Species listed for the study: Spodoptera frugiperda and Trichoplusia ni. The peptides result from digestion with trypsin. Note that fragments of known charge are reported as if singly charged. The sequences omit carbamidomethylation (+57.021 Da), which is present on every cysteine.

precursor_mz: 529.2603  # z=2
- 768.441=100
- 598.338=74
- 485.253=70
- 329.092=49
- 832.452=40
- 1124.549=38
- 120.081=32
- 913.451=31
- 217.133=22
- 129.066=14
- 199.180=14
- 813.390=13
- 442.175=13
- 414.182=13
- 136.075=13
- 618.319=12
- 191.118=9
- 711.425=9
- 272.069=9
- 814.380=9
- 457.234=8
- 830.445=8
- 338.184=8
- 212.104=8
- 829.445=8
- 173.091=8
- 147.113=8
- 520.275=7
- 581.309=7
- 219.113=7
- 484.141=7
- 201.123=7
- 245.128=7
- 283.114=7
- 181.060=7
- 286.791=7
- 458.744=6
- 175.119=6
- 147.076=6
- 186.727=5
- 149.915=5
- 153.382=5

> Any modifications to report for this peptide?
None.

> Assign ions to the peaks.
y1 +R = 175.119, y2 +Y = 338.184, y3 +F = 485.253, y4 +I = 598.338, y5 +L = 711.425, y6 +G = 768.441, y4-NH3 = 581.309, b2-H2O = 272.069, b3-H2O = 329.092, b4-H2O = 442.175, F immonium = 120.081, Y immonium = 136.075

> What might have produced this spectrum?
ECGLIFYR (very strong)

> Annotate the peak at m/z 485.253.
What appears at m/z 485.253 is y3, namely the last 3 residues (FYR), charge 1+.

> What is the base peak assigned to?
Ion: y6. m/z: 768.441. Corresponds to the last 6 residues (GLIFYR), charge 1+.